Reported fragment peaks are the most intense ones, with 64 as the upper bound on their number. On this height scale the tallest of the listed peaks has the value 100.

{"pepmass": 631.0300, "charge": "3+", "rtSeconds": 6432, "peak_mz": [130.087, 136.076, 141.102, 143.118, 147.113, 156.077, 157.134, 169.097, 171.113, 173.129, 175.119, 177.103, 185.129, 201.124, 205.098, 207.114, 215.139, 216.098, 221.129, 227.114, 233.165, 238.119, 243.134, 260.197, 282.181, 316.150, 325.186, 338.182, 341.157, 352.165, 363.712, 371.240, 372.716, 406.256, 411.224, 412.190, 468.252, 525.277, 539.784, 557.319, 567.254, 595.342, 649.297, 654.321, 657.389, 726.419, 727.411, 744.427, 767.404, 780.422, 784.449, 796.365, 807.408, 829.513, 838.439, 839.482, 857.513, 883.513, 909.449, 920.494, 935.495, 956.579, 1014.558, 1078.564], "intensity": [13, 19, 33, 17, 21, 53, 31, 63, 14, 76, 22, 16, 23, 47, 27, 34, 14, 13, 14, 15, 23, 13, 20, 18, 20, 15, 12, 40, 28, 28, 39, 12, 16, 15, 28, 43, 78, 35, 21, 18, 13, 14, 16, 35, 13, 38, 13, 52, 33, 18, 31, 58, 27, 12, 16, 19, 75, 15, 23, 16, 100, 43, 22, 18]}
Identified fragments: y1+ = 156.08 | y2+ = 227.11 | y3+ = 341.16 | y4+ = 412.19 | y5+ = 525.28 | y6+ = 654.32 | y7+ = 767.40 | y8+ = 838.44 | y9+ = 935.50 | y9++ = 468.25 | b6+ = 657.39 | b7+ = 744.43 | b7++ = 372.72 | b8+ = 857.51 | b9+ = 956.58 | b7-H2O+ = 726.42 | b7-H2O++ = 363.71 | a8+ = 829.51 | internal PA-CO = 141.10 | internal AL-CO = 157.13 | internal PA = 169.10 | internal IS-CO = 173.13 | internal AL = 185.13 | internal IS = 201.12 | internal LE-CO = 215.14 | internal QS = 216.10 | internal LE = 243.13 | internal PAL = 282.18 | internal PALE = 411.22 | internal PALEIA = 595.34
Proposed sequence: KISSIQSIVPALEIANAH - 0.99
Modified residues: none | Elemental formula: C84H143N23O26 | Calculated mass: 1890.0575 Da | Mass error: +5.7 ppm | Share of listed intensity explained: 61% | Protein: 60 kDa heat shock protein, mitochondrial (HSPD1, P10809) | Species: Homo sapiens | Neutral mass: 1890.068 Da

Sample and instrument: The origin of the sample is Homo sapiens. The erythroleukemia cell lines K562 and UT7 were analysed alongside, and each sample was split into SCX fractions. Conditions of this sample: strain: K562; material: cultured cells; fraction: SCX fraction 4; method: Q Exactive, label-free. The spectra were recorded with HCD fragmentation.